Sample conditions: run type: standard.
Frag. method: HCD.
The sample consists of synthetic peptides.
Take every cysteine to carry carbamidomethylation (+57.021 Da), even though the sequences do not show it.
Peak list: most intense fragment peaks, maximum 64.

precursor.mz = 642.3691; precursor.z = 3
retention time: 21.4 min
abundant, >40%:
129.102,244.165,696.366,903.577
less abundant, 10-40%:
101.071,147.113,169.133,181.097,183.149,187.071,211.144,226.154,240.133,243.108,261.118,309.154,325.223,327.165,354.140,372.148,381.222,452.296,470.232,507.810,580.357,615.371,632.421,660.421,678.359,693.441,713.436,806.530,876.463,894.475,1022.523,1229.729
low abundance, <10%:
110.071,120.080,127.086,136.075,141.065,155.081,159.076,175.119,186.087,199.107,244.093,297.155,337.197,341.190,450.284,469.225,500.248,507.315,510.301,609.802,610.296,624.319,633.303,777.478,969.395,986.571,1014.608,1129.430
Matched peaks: 147.113 -> y1+, 244.165 -> y2+, 381.222 -> y3+, 580.357 -> y5+, 693.441 -> y6+, 806.530 -> y7+, 903.577 -> y8+, 452.296 -> y8++, 1229.729 -> y11+, 615.371 -> y11++, 713.436 -> y13++, 777.478 -> y14++, 187.071 -> b2+, 244.093 -> b3+, 372.148 -> b4+, 500.248 -> b5+, 696.366 -> b7+, 894.475 -> b9+, 1022.523 -> b10+, 129.102 -> y1-H2O+, 226.154 -> y2-H2O+, 1014.608 -> y9-NH3+, 507.810 -> y9-NH3++, 354.140 -> b4-H2O+, 678.359 -> b7-H2O+, 876.463 -> b9-H2O+, 159.076 -> a2+, 181.097 -> int(PT-H2O), 183.149 -> int(PL-CO), 186.087 -> int(GQ), 199.107 -> int(PT), 211.144 -> int(PL), 309.154 -> int(PTQ-H2O), 325.223 -> int(KPV), 327.165 -> int(PTQ), 337.197 -> int(KAH), 450.284 -> int(LKAH), 660.421 -> int(PLLKAH), 101.071 -> immonium Q, 110.071 -> immonium H
Best hit: ADGQKPVPTQPLLKAHPK
Posterior probability: 0.99
Chemical formula: C87H145N25O24
Calculated monoisotopic mass: 1924.0894 Da
Precursor error: -2.1 ppm
Intensity explained: 78%
Backbone bonds with an ion: 13 of 17
Observed mass: 1924.085 Da
Residues the ladder does not order: A1-D2, P6-V7, P8-T9, K14-A15